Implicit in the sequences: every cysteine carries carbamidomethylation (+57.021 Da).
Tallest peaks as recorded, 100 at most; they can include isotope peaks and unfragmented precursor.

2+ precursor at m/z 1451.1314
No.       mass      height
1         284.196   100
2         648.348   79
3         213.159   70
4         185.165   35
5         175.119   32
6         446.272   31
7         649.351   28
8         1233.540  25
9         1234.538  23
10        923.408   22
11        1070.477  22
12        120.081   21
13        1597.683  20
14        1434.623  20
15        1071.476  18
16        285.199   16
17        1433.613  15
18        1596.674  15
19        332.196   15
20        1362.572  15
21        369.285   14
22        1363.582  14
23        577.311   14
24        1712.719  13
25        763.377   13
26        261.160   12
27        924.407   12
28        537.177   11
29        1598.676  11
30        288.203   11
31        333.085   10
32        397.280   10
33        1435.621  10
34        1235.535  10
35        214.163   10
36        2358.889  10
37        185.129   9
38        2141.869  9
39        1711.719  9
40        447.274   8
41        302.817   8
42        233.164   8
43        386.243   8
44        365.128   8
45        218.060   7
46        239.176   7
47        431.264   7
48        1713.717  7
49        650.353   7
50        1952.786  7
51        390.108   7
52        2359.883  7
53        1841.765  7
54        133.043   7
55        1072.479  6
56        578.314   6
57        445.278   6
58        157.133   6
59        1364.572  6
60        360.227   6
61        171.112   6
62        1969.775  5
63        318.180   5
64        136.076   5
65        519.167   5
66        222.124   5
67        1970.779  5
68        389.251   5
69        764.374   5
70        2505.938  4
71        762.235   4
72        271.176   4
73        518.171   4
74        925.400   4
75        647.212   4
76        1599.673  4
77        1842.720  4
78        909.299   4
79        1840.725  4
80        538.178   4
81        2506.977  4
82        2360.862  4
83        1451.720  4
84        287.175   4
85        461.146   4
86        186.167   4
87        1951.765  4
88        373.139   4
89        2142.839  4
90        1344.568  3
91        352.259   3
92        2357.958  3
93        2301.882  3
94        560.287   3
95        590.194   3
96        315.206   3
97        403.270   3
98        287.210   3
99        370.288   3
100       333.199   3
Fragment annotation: 120.081 -> imm F; 133.043 -> imm C(cam); 136.076 -> imm Y; 157.133 -> internal AL-CO; 171.112 -> internal VA; 175.119 -> y1; 185.129 -> internal AL; 185.165 -> a2; 186.167 -> a2+i; 213.159 -> b2; 214.163 -> b2+i; 218.060 -> internal GC; 233.164 -> internal LF-CO; 261.160 -> internal LF; 271.176 -> y2-NH3; 284.196 -> b3; 285.199 -> b3+i; 288.203 -> y2; 318.180 -> internal LFG; 332.196 -> internal ALF; 333.085 -> internal CGD; 333.199 -> internal ALF+i; 365.128 -> internal FGC; 369.285 -> a4; 370.288 -> a4+i; 389.251 -> y3; 390.108 -> internal GCGD; 397.280 -> b4; 431.264 -> internal VALF; 446.272 -> y4; 447.274 -> y4+i; 461.146 -> internal CGDQ; 560.287 -> y5-NH3; 577.311 -> y5; 578.314 -> y5+i; 648.348 -> y6; 649.351 -> y6+i; 650.353 -> y6+2i; 763.377 -> y7; 764.374 -> y7+i; 923.408 -> y8; 924.407 -> y8+i; 1070.477 -> y9; 1071.476 -> y9+i; 1072.479 -> y9+2i; 1233.540 -> y10; 1234.538 -> y10+i; 1235.535 -> y10+2i; 1344.568 -> y11-H2O; 1362.572 -> y11; 1363.582 -> y11+i; 1433.613 -> y12; 1434.623 -> y12+i; 1435.621 -> y12+2i; 1596.674 -> y13; 1597.683 -> y13+i; 1598.676 -> y13+2i; 1599.673 -> y13+3i; 1711.719 -> y14; 1712.719 -> y14+i; 1713.717 -> y14+2i; 1840.725 -> y15; 1951.765 -> y16-NH3
Proposed peptides:
1. LVALFGCGDQEDYAEYFCDAMGTIR | 99%
Mods: only the fixed ones; Calculated monoisotopic mass: 2900.2456 Da; Error: +0.9 ppm; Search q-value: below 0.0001; Observed mass: 2900.248 Da; Order not shown by the fragments: L1-V2, F5-Q10

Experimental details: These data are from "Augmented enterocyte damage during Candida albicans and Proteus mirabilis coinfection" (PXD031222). The study's record names Candida albicans and Proteus mirabilis HI4320. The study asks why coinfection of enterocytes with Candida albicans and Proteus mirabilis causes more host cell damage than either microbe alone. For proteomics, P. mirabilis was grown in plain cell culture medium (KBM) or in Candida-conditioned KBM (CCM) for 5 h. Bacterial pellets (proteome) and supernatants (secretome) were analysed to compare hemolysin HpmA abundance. Sample conditions: strain: HI4320; medium: KBM cell culture medium; treatment: none (unconditioned medium); time: 5 h. Proteolytic enzyme: trypsin. Source instrument: Q Exactive HF.